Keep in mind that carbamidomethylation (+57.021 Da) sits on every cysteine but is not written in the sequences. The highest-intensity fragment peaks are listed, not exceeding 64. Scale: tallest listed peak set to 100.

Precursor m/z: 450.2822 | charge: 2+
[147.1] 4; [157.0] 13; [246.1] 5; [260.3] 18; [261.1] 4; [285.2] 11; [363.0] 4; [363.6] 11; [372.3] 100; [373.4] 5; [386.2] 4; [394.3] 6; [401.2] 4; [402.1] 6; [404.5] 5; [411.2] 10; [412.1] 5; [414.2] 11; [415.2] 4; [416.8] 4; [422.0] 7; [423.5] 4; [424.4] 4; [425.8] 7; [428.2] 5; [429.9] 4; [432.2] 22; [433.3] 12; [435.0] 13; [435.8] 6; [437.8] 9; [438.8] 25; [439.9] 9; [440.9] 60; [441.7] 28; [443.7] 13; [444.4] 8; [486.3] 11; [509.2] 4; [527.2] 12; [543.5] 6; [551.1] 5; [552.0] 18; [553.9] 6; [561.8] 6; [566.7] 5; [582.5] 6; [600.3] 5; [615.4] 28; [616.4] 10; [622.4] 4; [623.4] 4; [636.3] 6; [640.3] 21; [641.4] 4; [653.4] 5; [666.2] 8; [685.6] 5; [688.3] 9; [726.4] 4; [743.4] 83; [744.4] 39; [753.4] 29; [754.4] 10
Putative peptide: GVQEILIK, 0.99
Modified residues: none
Explained intensity: 58%
Bonds covered: 6 of 7
Protein: Insulin-degrading enzyme-like 1, peroxisomal (KP509_17G012900, A0A8T2SWY5)
Protein positions: 941-948
Measured neutral mass: 898.550 Da
Ion assignments:
| m/z | ion |
|---|---|
| 147.1 | y1 |
| 157.0 | b2 |
| 260.3 | y2 |
| 285.2 | b3 |
| 372.3 | y6(2+) |
| 414.2 | b4 |
| 440.9 | p-18(2+) |
| 486.3 | y4 |
| 509.2 | b5-18 |
| 527.2 | b5 |
| 615.4 | y5 |
| 616.4 | y5+i |
| 622.4 | b6-18 |
| 640.3 | b6 |
| 641.4 | b6+i |
| 726.4 | y6-17 |
| 743.4 | y6 |
| 744.4 | y6+i |
| 753.4 | b7 |
| 754.4 | b7+i |

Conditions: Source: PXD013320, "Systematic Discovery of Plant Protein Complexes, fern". The sample was sourced from Ceratopteris richardii. Experimental condition: run type: fraction series; material: frond extract; extract: native extract, size exclusion chromatography. The protein sample was treated with trypsin for digestion. Measured on Orbitrap Fusion. Expect fragment mass errors of up to 0.5 m/z.